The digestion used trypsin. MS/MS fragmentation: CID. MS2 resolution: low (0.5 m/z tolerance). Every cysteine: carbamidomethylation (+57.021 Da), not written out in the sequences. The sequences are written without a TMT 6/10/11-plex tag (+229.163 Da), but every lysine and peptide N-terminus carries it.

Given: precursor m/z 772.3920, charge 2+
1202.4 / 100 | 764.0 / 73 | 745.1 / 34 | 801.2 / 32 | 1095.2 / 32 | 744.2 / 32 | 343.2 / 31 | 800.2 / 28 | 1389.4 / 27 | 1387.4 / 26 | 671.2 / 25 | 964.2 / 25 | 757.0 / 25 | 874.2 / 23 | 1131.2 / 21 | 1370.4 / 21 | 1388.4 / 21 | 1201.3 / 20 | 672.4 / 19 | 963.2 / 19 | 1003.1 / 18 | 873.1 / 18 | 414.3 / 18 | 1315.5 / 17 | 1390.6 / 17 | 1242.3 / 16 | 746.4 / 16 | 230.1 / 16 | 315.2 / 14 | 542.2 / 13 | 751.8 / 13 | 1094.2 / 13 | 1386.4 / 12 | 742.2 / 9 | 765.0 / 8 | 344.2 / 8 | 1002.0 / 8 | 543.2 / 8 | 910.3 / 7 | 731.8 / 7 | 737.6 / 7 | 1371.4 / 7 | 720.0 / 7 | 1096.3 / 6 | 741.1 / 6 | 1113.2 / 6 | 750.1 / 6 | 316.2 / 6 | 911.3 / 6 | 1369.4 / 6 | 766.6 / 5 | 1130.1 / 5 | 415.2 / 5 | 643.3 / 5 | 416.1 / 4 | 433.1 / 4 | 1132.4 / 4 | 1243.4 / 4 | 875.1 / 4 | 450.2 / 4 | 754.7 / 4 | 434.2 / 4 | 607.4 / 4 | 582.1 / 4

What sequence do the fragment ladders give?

Precursor (2+) at m/z 772.3920: neutral mass 1542.769 Da.

y ions in order from the C-terminus, measured from water plus a proton (19.018):
y(n) 450.2: +431.2 = a stretch that the mass alone does not identify
y(n) 744.2: +294.0 = a gap (could be F + F, or F + M(+15.99), or M + Y, or M(+15.99) + M(+15.99), in either order)
y(n) 873.1: +128.9 = E
y(n) 1201.3: +328.2 = a stretch that the mass alone does not identify
Beyond the last y ion, up to the whole peptide (MH+): 342.5 = L/I with the terminal +229.16

b series, reading in from the N-terminus, initial value a proton (1.007):
b1 343.2: +342.2 = L/I with the terminal +229.16
b2 414.3: +71.1 = A
b3 542.2: +127.9 = Q
b4 671.2: +129.0 = E
b5 800.2: +129.0 = E
b6 963.2: +163.0 = Y
b7 1094.2: +131.0 = M
b9 1369.4: +275.2 = a gap (could be C(+57.02) + D, or F + Q, or M(+15.99) + Q, in either order)
Gap from the last b ion to MH+ - H2O: 156.4 = R

Reading, N- to C-terminus: LAQEEYM[275.2]R (unresolved stretches are given as masses). L = Leu or Ile.

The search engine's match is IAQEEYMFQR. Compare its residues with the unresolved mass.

FQ accounts for the 275.2 gap (calc. 275.127).
Calculated mass 1542.770 Da; observed 1542.769 Da.

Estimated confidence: 99%
Fragment assignments: 744.2 -> y5 | 343.2 -> b1 | 800.2 -> b5 | 671.2 -> b4 | 1201.3 -> y9 | 963.2 -> b6 | 873.1 -> y6 | 414.3 -> b2 | 315.2 -> a1 | 542.2 -> b3 | 1094.2 -> b7 | 1113.2 -> y8-NH3 | 1369.4 -> b9 | 415.2 -> b2 iso1 | 643.3 -> a4 | 433.1 -> y3-NH3 | 450.2 -> y3